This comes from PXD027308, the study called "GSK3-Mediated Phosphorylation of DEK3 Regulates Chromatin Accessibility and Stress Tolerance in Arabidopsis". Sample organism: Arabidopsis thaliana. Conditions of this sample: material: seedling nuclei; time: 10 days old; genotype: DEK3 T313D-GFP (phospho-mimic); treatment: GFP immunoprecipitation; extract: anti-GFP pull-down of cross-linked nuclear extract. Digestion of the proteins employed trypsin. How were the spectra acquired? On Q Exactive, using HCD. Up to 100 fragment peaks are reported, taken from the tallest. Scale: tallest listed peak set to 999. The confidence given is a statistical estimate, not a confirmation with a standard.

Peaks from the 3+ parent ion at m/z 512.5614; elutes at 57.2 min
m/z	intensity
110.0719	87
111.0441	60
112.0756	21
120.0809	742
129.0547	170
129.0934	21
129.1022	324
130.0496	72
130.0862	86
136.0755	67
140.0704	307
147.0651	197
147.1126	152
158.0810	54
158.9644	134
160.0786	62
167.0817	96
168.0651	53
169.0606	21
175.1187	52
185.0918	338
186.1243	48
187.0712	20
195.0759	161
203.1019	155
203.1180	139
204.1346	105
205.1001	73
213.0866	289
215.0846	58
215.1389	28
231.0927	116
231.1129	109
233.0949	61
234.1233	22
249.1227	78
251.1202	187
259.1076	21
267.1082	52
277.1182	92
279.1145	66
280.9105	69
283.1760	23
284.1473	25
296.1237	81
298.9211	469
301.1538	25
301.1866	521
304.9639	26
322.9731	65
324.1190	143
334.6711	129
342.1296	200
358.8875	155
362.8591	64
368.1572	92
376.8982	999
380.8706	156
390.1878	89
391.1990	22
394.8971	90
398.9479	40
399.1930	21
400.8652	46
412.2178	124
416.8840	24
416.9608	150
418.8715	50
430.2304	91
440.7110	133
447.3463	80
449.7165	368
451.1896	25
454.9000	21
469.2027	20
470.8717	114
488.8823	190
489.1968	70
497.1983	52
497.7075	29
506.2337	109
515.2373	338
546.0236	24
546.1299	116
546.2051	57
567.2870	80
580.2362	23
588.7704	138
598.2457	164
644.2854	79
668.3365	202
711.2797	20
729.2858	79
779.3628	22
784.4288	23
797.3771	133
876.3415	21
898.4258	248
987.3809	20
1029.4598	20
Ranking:
#1 ETEFMTETHEPGK (confident)
PTMs: none
Error: +0.9 ppm
Matched intensity: 44%
Bonds covered: 10 of 12
Source protein: Oleosin 20.3 kDa (OL2, Q42431)
Neutral mass: 1534.662 Da
What each peak is:
- Imm-H, 110.0719
- Imm-F, 120.0809
- y1-H2O, 129.1022
- y1-NH3, 130.0862
- y1, 147.1126
- y2-H2O, 186.1243
- a2, 203.1019
- y2, 204.1346
- b2-H2O, 213.0866
- y3-H2O, 283.1760
- y5^2, 284.1473
- y3, 301.1866
- y6^2, 334.6711
- b3-H2O, 342.1296
- ETH internal, 368.1572
- y7-H2O^2, 390.1878
- y7^2, 399.1930
- y4-H2O, 412.2178
- y4, 430.2304
- y8-H2O^2, 440.7110
- y8^2, 449.7165
- TETH internal, 469.2027
- b4-H2O, 489.1968
- ETHE internal, 497.1983
- y9-H2O^2, 506.2337
- y9^2, 515.2373
- y5, 567.2870
- y10^2, 588.7704
- y11-H2O^2, 644.2854
- y6, 668.3365
- y7-H2O, 779.3628
- y7, 797.3771
- y8, 898.4258
- y9, 1029.4598